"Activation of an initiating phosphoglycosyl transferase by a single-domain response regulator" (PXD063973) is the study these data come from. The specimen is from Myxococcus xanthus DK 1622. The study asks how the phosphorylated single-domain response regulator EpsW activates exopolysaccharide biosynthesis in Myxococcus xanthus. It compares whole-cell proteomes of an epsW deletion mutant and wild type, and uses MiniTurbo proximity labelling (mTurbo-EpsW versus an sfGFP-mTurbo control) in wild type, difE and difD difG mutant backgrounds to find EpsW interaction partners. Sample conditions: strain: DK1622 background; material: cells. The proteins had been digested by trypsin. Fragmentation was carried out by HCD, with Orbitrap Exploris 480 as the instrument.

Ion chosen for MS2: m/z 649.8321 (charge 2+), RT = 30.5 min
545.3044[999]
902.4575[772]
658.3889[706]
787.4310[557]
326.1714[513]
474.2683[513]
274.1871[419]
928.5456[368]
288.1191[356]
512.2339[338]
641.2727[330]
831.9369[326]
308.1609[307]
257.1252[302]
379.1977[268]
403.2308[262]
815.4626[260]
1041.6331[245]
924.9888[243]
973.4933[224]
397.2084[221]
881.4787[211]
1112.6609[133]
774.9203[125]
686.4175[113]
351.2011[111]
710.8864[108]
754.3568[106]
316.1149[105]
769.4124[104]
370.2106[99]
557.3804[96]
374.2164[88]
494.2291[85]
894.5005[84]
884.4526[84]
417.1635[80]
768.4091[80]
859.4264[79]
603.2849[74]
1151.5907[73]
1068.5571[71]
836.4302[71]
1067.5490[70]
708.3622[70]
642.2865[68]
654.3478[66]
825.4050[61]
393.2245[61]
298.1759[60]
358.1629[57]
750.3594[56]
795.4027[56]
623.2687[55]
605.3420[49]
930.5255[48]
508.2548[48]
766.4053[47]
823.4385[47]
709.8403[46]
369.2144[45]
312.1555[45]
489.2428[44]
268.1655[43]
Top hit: (pyro)-QLTADELAAEVR 0.99
Modified residues: cyclisation to pyroglutamate on the N-terminus
Precursor mass error: -1.3 ppm
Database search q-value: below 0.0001
Protein match: GatB/Yqey domain protein (MXAN_5202, Q1D1W8)
Location: 118-129
Protein's organism: Myxococcus xanthus
Residues whose order the peaks leave open: Q1-T3, V11-R12
Matched peaks:
274.1871,y2 +VR
403.2308,y3 +E
474.2683,y4 +A
545.3044,y5 +A
658.3889,y6 +L
787.4310,y7 +E
902.4575,y8 +D
973.4933,y9 +A
326.1714,b3 +(pyro)-QLT
397.2084,b4 +A
512.2339,b5 +D
641.2727,b6 +E
754.3568,b7 +L
825.4050,b8 +A
769.4124,y7-H2O
884.4526,y8-H2O
308.1609,b3-H2O
379.1977,b4-H2O
494.2291,b5-H2O
623.2687,b6-H2O
298.1759,a3
369.2144,a4
288.1191,internal TAD
316.1149,internal ADE
358.1629,internal DEL
417.1635,internal TADE
Likely interfering peptide: VSVNQLRPFAGASLDAFR/3 at m/z 650.02, with y3 393.2245, y4 508.2548, y8 836.4302, y11 1151.5907